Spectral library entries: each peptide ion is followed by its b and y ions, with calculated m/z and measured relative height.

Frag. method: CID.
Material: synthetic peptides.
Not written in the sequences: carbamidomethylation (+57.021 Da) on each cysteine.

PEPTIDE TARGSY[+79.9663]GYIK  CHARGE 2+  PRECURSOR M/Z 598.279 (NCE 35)
1049.445 100% <b9+>
1023.466 2% <y8+>
936.361 77% <b8+>
867.365 37% <y7+>
810.343 5% <y6+>
773.298 14% <b7+>
723.311 3% <y5+>
716.276 4% <b6+>
547.755 14% <y9++>
525.226 5% <b9++>
512.237 86% <y8++>
480.282 7% <y4+>
473.247 4% <b5+>
468.684 8% <b8++>
423.260 4% <y3+>
387.153 2% <b7++>
386.215 2% <b4+>
329.193 19% <b3+>
260.197 14% <y2+>

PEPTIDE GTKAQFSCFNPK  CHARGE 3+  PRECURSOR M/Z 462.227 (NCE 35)
899.408 5% <y7+>
752.340 33% <y6+>
720.367 5% <b7+>
665.308 89% <y5+>
633.336 19% <b6+>
619.785 3% <b11++>
613.803 73% <y10++>
571.258 10% <b10++>
549.755 8% <y9++>
514.237 6% <y8++>
505.277 67% <y4+>
486.267 19% <b5+>
450.208 100% <y7++>
440.703 22% <b8++>
376.673 56% <y6++>
360.687 48% <b7++>
358.208 13% <y3+>
333.157 19% <y5++>
317.171 13% <b6++>
287.171 3% <b3+>
253.142 3% <y4++>
244.166 10% <y2+>
243.637 3% <b5++>
159.076 5% <b2+>

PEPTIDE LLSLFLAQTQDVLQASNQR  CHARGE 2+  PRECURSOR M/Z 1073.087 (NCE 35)
1971.055 6% <b18+>
1842.996 7% <b17+>
1728.953 22% <b16+>
1718.882 5% <y15+>
1641.921 39% <b15+>
1571.814 34% <y14+>
1570.884 39% <b14+>
1458.729 55% <y13+>
1442.825 43% <b13+>
1387.692 51% <y12+>
1329.741 45% <b12+>
1259.634 69% <y11+>
1230.673 17% <b11+>
1158.586 45% <y10+>
1115.646 12% <b10+>
1030.528 48% <y9+>
1016.545 3% <y18++>
987.587 14% <b9+>
960.003 5% <y17++>
916.487 7% <y16++>
915.501 25% <y8+>
886.540 16% <b8+>
859.945 5% <y15++>
816.432 100% <y7+>
758.481 13% <b7+>
703.348 97% <y6+>
687.444 10% <b6+>
575.290 78% <y5+>
574.360 7% <b5+>
504.252 60% <y4+>
417.220 21% <y3+>
303.178 1% <y2+>

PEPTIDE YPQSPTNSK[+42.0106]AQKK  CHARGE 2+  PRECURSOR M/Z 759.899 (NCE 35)
1372.686 11% <b12+>
1355.728 2% <y12+>
1258.675 13% <y11+>
1244.591 16% <b11+>
1130.616 61% <y10+>
1116.532 5% <b10+>
1045.495 7% <b9+>
1043.584 93% <y9+>
946.532 4% <y8+>
875.389 2% <b8+>
845.484 6% <y7+>
788.357 4% <b7+>
731.441 14% <y6+>
686.846 6% <b12++>
678.367 100% <y12++>
674.314 2% <b6+>
644.409 7% <y5+>
629.841 17% <y11++>
622.799 5% <b11++>
573.267 1% <b5+>
565.812 8% <y10++>
522.296 9% <y9++>
476.214 20% <b4+>
474.303 9% <y4+>
403.266 3% <y3+>
389.182 8% <b3+>
275.208 3% <y2+>
261.123 3% <b2+>

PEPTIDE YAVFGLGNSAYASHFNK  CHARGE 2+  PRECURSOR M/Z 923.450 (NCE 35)
1699.786 2% <b16+>
1611.791 2% <y15+>
1585.743 13% <b15+>
1512.723 20% <y14+>
1438.675 12% <b14+>
1365.655 58% <y13+>
1308.633 20% <y12+>
1301.616 6% <b13+>
1214.584 9% <b12+>
1195.549 100% <y11+>
1143.547 10% <b11+>
1138.528 25% <y10+>
1024.485 27% <y9+>
980.484 5% <b10+>
937.453 21% <y8+>
909.446 6% <b9+>
866.416 33% <y7+>
850.397 9% <b16++>
841.918 12% <y16++>
822.414 7% <b8+>
806.399 45% <y15++>
793.375 3% <b15++>
756.865 78% <y14++>
719.841 3% <b14++>
708.372 4% <b7+>
703.352 32% <y6+>
683.331 14% <y13++>
654.820 4% <y12++>
651.350 13% <b6+>
632.315 31% <y5+>
598.278 2% <y11++>
545.283 16% <y4+>
538.266 5% <b5+>
481.245 4% <b4+>
408.224 12% <y3+>
334.176 7% <b3+>
261.156 1% <y2+>